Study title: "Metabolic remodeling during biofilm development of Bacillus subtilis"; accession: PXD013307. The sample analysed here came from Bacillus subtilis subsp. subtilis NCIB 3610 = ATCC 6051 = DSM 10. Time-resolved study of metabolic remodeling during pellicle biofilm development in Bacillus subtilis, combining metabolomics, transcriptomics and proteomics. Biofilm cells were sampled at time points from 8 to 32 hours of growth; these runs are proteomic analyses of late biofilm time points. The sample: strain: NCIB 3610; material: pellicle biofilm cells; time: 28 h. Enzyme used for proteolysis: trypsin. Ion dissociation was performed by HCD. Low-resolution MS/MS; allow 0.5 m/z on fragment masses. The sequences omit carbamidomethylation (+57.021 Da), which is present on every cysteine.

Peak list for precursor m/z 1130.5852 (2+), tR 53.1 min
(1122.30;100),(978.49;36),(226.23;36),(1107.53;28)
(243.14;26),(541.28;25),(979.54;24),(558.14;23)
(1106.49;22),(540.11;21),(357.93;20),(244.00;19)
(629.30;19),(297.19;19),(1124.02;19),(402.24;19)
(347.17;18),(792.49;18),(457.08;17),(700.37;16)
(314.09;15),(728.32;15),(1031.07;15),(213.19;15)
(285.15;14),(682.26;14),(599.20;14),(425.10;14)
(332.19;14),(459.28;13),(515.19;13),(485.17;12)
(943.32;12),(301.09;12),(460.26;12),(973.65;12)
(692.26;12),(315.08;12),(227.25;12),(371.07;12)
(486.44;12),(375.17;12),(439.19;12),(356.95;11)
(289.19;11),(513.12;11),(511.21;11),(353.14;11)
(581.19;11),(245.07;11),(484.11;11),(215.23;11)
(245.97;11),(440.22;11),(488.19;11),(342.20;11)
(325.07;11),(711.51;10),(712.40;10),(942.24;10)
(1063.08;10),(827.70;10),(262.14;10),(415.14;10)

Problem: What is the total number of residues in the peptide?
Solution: The peptide is 20 residues long.

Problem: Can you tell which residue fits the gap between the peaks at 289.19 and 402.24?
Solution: The peaks are 113.05 apart, matching leucine or isoleucine (L/I) with residue mass 113.08.

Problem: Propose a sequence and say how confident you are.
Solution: EANKDGLVDVLQGEYNLLNR
Conf.: almost certain

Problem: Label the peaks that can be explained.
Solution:
- 289.19: y2
- 315.08: b3
- 402.24: y3
- 415.14: a4
- 425.10: b4-H2O
- 515.19: y4
- 540.11: b5-H2O
- 541.28: b5-NH3
- 558.14: b5
- 629.30: y5
- 700.37: a7
- 728.32: b7
- 792.49: y6
- 973.65: y17++
- 978.49: y8
- 979.54: y8 M+1
- 1106.49: y9